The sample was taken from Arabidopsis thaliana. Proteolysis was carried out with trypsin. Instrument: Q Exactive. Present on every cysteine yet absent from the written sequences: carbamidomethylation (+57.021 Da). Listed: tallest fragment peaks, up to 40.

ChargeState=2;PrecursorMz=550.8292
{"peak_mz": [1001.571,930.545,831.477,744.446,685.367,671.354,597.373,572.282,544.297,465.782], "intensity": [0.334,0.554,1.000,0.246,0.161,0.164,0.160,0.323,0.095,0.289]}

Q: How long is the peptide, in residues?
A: The peptide has 10 residues.

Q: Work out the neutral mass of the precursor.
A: 1099.644 Da, where the mass equals 2 times (m/z − 1.00728).

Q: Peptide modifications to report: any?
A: No modification to report.

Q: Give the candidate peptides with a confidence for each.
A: {"VAVSFTHVIK": "almost certain"}

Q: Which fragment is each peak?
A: y5 = 597.373, y6 = 744.446, y7 = 831.477, y8 = 930.545, y8++ = 465.782, y9 = 1001.571

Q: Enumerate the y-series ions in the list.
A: y5, y6, y7, y8 and y9.

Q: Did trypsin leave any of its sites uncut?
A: Missed sites: 0.

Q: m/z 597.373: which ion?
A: The m/z 597.373 peak is y5, meaning the last 5 residues (THVIK), charge 1+.

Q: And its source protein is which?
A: Xylulose 5-phosphate/phosphate translocator, chloroplastic (XPT, Q9LF61), residues 198 to 207; number of other genes with the same peptide: 1.